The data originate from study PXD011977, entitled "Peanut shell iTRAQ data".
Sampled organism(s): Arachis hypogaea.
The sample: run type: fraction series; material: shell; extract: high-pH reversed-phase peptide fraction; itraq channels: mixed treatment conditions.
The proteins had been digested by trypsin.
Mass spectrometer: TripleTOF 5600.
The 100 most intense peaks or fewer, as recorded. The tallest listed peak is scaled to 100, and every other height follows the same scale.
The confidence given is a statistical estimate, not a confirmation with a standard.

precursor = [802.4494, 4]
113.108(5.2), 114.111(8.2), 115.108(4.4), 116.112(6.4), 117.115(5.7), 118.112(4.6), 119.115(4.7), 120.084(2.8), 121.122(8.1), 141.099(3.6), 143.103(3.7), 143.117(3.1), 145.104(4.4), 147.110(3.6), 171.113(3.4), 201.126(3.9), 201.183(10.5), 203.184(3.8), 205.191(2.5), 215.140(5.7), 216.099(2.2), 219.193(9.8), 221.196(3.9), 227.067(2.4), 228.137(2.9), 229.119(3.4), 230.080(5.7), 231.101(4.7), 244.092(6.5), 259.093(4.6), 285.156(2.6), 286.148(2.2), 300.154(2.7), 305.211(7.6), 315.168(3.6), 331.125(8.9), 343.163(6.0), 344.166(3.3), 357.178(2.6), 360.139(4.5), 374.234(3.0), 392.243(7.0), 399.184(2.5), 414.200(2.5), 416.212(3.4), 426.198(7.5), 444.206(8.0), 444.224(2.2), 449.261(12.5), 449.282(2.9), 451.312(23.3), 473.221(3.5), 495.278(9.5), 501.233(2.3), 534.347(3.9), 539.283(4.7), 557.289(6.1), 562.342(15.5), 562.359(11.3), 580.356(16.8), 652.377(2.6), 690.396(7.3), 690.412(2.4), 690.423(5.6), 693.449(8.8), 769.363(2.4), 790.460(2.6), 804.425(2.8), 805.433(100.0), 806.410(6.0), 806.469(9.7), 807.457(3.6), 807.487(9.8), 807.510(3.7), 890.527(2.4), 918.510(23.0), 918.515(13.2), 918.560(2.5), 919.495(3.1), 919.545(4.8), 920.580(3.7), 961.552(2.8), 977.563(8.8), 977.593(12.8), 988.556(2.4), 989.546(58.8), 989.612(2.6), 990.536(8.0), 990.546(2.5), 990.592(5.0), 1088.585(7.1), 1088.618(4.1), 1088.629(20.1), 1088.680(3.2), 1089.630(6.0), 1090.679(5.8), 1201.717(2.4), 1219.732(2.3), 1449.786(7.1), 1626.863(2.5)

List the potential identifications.
* [iTRAQ8plex]-SGLQDLAVLTGGDLITEELGLNLEK[iTRAQ8plex] [very strong, 99%]

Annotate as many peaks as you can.
451.31 → y1 +K[iTRAQ8plex]
580.36 → y2 +E
693.45 → y3 +L
807.49 → y4 +N
920.58 → y5 +L
977.59 → y6 +G
1090.68 → y7 +L
1219.73 → y8 +E
1449.79 → y10 +TE
392.24 → b1 +[iTRAQ8plex]-S
449.26 → b2 +G
562.34 → b3 +L
690.41 → b4 +Q
805.43 → b5 +D
918.52 → b6 +L
989.55 → b7 +A
1088.63 → b8 +V
1201.72 → b9 +L
790.46 → y4-NH3
534.35 → a3
890.53 → a6
143.12 → int(GL-CO)
171.11 → int(GL)
215.14 → int(LT)
216.10 → int(TGG)
229.12 → int(DL)
244.09 → int(QD)
259.09 → int(EE)
285.16 → int(GLN)
300.15 → int(DLA)
331.13 → int(TGGD)
343.16 → int(GGDL)
357.18 → int(LQD)
360.14 → int(TEE)
414.20 → int(GLQD)
473.22 → int(ITEE)
305.21 → whole tag
113.11 → reporter ion
114.11 → reporter ion
115.11 → reporter ion
116.11 → reporter ion
117.12 → reporter ion
118.11 → reporter ion
119.12 → reporter ion
121.12 → reporter ion
990.55 → b7 isotope
1089.63 → b8 isotope

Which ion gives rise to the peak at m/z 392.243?
The m/z 392.243 peak is b1, meaning the first residue (S), charge 1+.